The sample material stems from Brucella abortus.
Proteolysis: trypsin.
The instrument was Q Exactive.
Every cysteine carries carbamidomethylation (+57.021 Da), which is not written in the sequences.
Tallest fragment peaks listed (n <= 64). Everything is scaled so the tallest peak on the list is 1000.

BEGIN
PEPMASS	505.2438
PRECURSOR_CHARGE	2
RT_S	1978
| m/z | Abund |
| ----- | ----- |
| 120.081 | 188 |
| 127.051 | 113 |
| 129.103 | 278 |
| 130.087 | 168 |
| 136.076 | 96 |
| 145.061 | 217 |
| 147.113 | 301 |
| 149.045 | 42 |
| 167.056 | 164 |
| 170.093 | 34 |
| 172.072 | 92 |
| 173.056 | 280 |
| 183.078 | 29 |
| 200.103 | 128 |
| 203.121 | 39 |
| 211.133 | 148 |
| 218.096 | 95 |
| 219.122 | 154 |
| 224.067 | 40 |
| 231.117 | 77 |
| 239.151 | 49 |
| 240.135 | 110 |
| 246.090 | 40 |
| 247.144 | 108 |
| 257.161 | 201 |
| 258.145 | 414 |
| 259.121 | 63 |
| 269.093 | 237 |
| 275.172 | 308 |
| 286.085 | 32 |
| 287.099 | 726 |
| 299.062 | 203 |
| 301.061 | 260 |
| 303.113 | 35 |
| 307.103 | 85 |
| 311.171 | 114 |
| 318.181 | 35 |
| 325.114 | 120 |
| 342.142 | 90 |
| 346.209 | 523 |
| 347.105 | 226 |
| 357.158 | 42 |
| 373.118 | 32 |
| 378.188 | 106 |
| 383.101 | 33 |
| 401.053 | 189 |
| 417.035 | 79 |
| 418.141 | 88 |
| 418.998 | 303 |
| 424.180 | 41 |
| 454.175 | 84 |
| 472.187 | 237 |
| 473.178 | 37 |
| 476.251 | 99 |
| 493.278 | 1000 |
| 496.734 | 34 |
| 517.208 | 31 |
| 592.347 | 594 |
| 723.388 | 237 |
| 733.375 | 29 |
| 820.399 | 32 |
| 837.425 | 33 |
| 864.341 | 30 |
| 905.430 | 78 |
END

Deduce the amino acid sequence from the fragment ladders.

The neutral mass of the precursor (m/z 505.2438, 2+) is 1008.473 Da.

y ions: C-terminus first, starting mass water plus a proton (19.018):
y1 147.113: +128.095 = K
y2 275.172: +128.059 = Q
y3 346.209: +71.037 = A
y4 493.278: +147.069 = F
y5 592.347: +99.069 = V
y6 723.388: +131.041 = M
y7 837.425: +114.037 = N
Gap between the last y ion and the whole peptide (MH+): 172.06 = a gap consistent with D + G

b ladder (N-terminus first), start = proton (1.007):
b2 173.056: +172.049 = a gap consistent with D + G
b3 287.099: +114.043 = N
b4 418.141: +131.042 = M
b5 517.208: +99.067 = V

What the steps support is (172.049 Da)NMVFAQK; they leave the rest open.

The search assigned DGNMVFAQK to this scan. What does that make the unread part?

172.049 Da is DG, whose residues add up to 172.048.
Its calculated mass is 1008.470 Da, and the precursor gives 1008.473.

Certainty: secure, 99%
Fragment annotation: {"imm. F": 120.08, "y1-H2O": 129.10, "y1-NH3": 130.09, "a2": 145.06, "y1": 147.11, "int GN": 172.07, "b2": 173.06, "int AQ": 200.10, "int MV-CO": 203.12, "int NM-CO": 218.10, "int MV": 231.12, "int NM": 246.09, "y4 2+": 247.14, "y2-H2O": 257.16, "y2-NH3": 258.15, "b3-H2O": 269.09, "y2": 275.17, "b3": 287.10, "int GNM": 303.11, "int VFA": 318.18, "y3": 346.21, "int MVF": 378.19, "b4": 418.14, "y4-NH3": 476.25, "y4": 493.28, "parent-NH3 2+": 496.73, "b5": 517.21, "y5": 592.35, "y6": 723.39, "y7-NH3": 820.40, "y7": 837.43}